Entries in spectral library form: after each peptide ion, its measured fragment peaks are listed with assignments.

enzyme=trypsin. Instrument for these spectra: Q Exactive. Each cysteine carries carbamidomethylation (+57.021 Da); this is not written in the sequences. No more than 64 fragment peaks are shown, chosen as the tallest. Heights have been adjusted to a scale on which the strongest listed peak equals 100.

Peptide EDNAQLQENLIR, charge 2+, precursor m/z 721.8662
101.071 = 3 Imm-Q, 102.056 = 4 a1, 110.072 = 9,
129.102 = 3, 136.076 = 2, 147.113 = 2,
158.093 = 3 y1-NH3, 175.119 = 14 y1, 197.129 = 2,
199.072 = 4, 200.103 = 3 internal AQ, 209.140 = 2,
227.067 = 8 b2-H2O, 230.078 = 3 internal DN, 242.150 = 3 internal QL,
245.077 = 6 b2, 271.177 = 2 y2-NH3, 288.203 = 7 y2,
296.088 = 3, 297.120 = 2, 301.115 = 2 internal DNA,
313.115 = 4, 314.147 = 3 internal NAQ, 323.098 = 4,
324.083 = 2, 329.109 = 2, 341.109 = 31 b3-H2O,
342.094 = 2 b3-NH3, 349.114 = 5, 359.120 = 8 b3,
367.125 = 3, 371.167 = 4, 384.152 = 5,
385.135 = 2, 391.836 = 2, 394.136 = 2,
401.287 = 5 y3, 402.163 = 3 a4, 412.147 = 23 b4-H2O,
429.174 = 3 internal DNAQ, 430.157 = 6 b4, 498.294 = 2,
515.331 = 19 y4, 523.178 = 4, 540.207 = 2 b5-H2O,
541.191 = 2 b5-NH3, 591.242 = 2, 626.364 = 3 y5-H2O,
644.372 = 32 y5, 653.290 = 2 b6-H2O, 737.395 = 2,
754.422 = 5 y6-H2O, 755.407 = 11 y6-NH3, 772.433 = 76 y6,
850.471 = 2, 868.491 = 6 y7-NH3, 885.516 = 100 y7,
895.500 = 3, 995.561 = 4 y8-H2O, 996.553 = 21 y8-NH3,
1013.574 = 58 y8, 1084.613 = 23 y9, 1198.649 = 3 y10,
1324.654 = 4
Match confidence: almost certain

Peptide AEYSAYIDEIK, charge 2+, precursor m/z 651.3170
136.076 = 100 Imm-Y, 147.113 = 9 y1, 155.082 = 13,
173.092 = 44 a2, 175.119 = 3, 178.087 = 3,
185.129 = 4, 201.087 = 40 b2, 207.113 = 14 internal AY-CO,
212.103 = 3, 223.108 = 10 internal YS-CO, 229.119 = 3 internal ID,
233.092 = 8 internal YS-H2O, 235.108 = 11 internal AY, 245.077 = 6 internal DE,
249.159 = 5 internal YI-CO, 251.103 = 10 internal YS, 260.197 = 11 y2,
265.118 = 7, 277.155 = 3 internal YI, 304.129 = 11 internal YSA-H2O,
314.171 = 2, 322.140 = 11 internal YSA, 358.161 = 13 internal IDE,
362.135 = 4, 364.151 = 3 b3, 371.229 = 13 y3-H2O,
386.991 = 3, 387.166 = 3, 389.240 = 8 y3,
392.182 = 6 internal YID, 415.162 = 2, 419.262 = 3,
433.173 = 5 b4-H2O, 457.209 = 5, 463.221 = 3 internal AYID,
493.230 = 3, 504.210 = 2 b5-H2O, 504.267 = 31 y4,
521.225 = 12 internal YIDE, 566.211 = 5, 575.314 = 5,
592.264 = 5, 605.342 = 5, 617.351 = 27 y5,
661.285 = 5, 679.293 = 10, 688.401 = 6,
705.352 = 9, 780.415 = 61 y6, 801.484 = 6,
851.452 = 56 y7, 875.459 = 11, 894.429 = 5,
920.474 = 4 y8-H2O, 938.483 = 91 y8, 948.468 = 5,
995.478 = 16, 1083.535 = 2 y9-H2O, 1101.547 = 71 y9,
1108.569 = 3, 1189.602 = 9, 1195.595 = 11,
1309.690 = 2
Match confidence: almost certain

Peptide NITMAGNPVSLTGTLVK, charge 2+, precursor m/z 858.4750
120.080 = 23, 129.102 = 11 y1-H2O, 130.086 = 6 y1-NH3,
136.076 = 16, 147.113 = 14 y1, 155.118 = 4,
169.134 = 5, 171.113 = 4, 175.119 = 5,
183.113 = 11 internal SL-H2O, 200.140 = 39 a2, 201.123 = 8 internal SL,
205.101 = 4 internal TM-CO, 207.113 = 6, 228.134 = 28 b2,
229.119 = 10, 233.096 = 5 internal TM, 235.108 = 26,
254.151 = 4, 262.119 = 4, 311.172 = 37 b3-H2O,
321.127 = 6, 329.183 = 13 b3, 343.499 = 4,
366.150 = 13, 394.477 = 6, 394.511 = 5,
394.545 = 5, 394.570 = 4, 424.220 = 4,
442.212 = 5 b4-H2O, 517.336 = 11 y5, 525.286 = 5,
537.306 = 4, 555.318 = 6 internal PVSLTG, 618.383 = 15 y6,
649.332 = 6, 671.848 = 5, 715.415 = 4,
731.468 = 5 y7, 751.441 = 5, 809.416 = 4,
815.339 = 5, 818.502 = 38 y8, 835.429 = 7,
852.468 = 14, 904.595 = 8, 928.428 = 14,
949.467 = 5, 957.509 = 5, 1014.618 = 100 y10,
1020.513 = 10, 1143.589 = 5, 1167.583 = 5,
1168.559 = 7, 1185.682 = 44 y12, 1238.625 = 6 b13-H2O,
1239.607 = 5 b13-NH3, 1254.587 = 10, 1256.720 = 32 y13,
1387.757 = 9 y14, 1488.799 = 16 y15, 1578.053 = 15,
1578.285 = 6
Match confidence: almost certain

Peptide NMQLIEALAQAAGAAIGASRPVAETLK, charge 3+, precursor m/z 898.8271
185.126 = 4, 200.103 = 9 internal AQ, 214.155 = 6 internal QL-CO,
218.096 = 14 a2, 227.103 = 4, 242.150 = 10 internal QL,
246.091 = 15 b2, 260.107 = 5 internal MQ, 260.197 = 5 y2,
271.140 = 10 internal AQA, 313.187 = 7 internal LAQ, 314.170 = 13 internal IEA,
342.178 = 5 internal AQAA, 355.234 = 5 internal QLI, 357.122 = 10 b3-NH3,
361.245 = 7 y3, 367.198 = 4, 373.209 = 23,
374.149 = 75 b3, 382.171 = 5, 384.224 = 6 internal ALAQ,
385.207 = 5 internal EALA, 427.256 = 8 internal LIEA, 453.209 = 5,
455.261 = 6, 470.207 = 7 b4-NH3, 487.233 = 46 b4,
498.293 = 4, 513.266 = 5, 538.290 = 6,
561.325 = 4 y5, 566.297 = 5, 584.301 = 8,
600.319 = 5 b5, 626.350 = 5, 654.359 = 4,
655.346 = 4, 757.444 = 12 y7, 768.407 = 5,
783.374 = 7 b7-NH3, 800.398 = 5 b7, 1000.572 = 13 y9,
1071.619 = 11 y10, 1111.617 = 5 y11-NH3, 1128.639 = 80 y11,
1241.723 = 45 y12, 1294.719 = 7, 1312.757 = 46 y13,
1314.775 = 7, 1383.794 = 28 y14, 1423.792 = 5 y15-NH3,
1440.819 = 98 y15, 1511.851 = 93 y16, 1582.891 = 97 y17,
1693.923 = 22 y18-NH3, 1710.948 = 58 y18, 1781.995 = 100 y19,
1895.072 = 50 y20, 1966.108 = 65 y21, 2077.144 = 19 y22-H2O,
2095.151 = 99 y22, 2208.231 = 75 y23, 2321.316 = 47 y24,
2449.368 = 10 y25
Match confidence: almost certain